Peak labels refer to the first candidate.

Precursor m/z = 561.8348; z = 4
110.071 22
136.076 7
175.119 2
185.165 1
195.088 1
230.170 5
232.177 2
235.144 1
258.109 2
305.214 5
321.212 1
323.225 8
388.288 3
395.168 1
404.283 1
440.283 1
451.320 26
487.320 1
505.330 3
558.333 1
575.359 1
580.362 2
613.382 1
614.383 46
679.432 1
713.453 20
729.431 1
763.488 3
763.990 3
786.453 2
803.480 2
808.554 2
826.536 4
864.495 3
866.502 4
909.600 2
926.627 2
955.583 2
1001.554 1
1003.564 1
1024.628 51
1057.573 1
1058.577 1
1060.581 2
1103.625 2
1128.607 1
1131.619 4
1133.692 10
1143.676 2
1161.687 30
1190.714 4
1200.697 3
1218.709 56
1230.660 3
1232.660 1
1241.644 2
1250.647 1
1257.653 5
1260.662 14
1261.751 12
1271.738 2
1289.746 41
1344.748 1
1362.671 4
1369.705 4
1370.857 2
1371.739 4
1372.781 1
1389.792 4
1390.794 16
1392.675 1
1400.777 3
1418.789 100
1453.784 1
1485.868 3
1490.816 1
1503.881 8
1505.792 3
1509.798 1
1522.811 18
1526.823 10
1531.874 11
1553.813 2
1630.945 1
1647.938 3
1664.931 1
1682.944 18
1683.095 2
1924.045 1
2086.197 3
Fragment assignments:
451.320: y1
614.383: y2
713.453: y3
826.536: y4
955.583: y5
808.554: b2
909.600: b3
1024.628: b4
1161.687: b5
1218.709: b6
1289.746: b7
1418.789: b8
1531.874: b9
1630.945: b10
1143.676: b5-18
1200.697: b6-18
1271.738: b7-18
1400.777: b8-18
1133.692: a5
1190.714: a6
1261.751: a7
1390.794: a8
1503.881: a9
195.088: int. HG
258.109: int. GAE
395.168: int. HGAE
110.071: H immonium
136.076: Y immonium
305.214: whole tag
Best match: (+304.21)-AK(+304.21)TDHGAEIVYK(+304.21) (confidence 99%)
Precursor mass error: +0.2 ppm
Explained intensity: 73%
Backbone bonds with an ion: 10 of 11
Observed mass: 2243.310 Da
Stretches of unproven order: A1-K2

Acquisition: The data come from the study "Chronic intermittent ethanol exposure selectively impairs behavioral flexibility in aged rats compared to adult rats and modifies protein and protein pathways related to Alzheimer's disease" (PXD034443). The origin of the sample is Rattus norvegicus. The sample: material: hippocampus; time: aged (70 weeks old at start); tmt mix: ethanol gavage and water gavage rats; fraction: 8. Enzyme used for proteolysis: trypsin. Instrument of acquisition: Q Exactive HF.